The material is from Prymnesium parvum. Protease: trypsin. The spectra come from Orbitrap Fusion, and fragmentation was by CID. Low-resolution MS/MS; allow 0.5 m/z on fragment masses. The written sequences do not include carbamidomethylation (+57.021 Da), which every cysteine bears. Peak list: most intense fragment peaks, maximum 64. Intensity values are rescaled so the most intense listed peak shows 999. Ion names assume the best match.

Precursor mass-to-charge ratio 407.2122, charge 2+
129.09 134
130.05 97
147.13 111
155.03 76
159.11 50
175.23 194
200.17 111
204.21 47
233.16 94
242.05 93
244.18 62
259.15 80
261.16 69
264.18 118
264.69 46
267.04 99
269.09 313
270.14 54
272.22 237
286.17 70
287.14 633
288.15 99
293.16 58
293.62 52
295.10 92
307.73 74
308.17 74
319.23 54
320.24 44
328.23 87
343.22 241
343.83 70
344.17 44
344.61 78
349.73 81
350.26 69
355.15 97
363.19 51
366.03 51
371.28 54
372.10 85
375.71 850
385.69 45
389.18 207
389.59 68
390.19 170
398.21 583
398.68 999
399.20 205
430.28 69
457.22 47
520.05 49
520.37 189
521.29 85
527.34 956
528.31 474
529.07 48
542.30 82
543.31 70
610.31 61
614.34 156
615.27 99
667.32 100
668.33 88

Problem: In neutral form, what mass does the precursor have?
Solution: Using (m/z − 1.00728) × 2, the mass is 812.410 Da.

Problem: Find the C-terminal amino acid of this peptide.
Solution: R, that is, arginine.

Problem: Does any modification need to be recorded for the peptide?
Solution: No.

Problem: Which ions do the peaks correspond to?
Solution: 129.09: b2, 175.23: y1, 200.17: b3, 259.15: a4, 264.18: y5++, 269.09: b4-H2O, 272.22: y2, 287.14: b4, 307.73: y6++, 343.22: y7++, 398.68: precursor-H2O++, 430.28: y4, 527.34: y5, 542.30: b7, 614.34: y6

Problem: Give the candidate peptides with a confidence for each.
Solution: AGASPGTPR (prob. 0.99)

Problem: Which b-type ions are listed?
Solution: b2, b3, b4 and b7.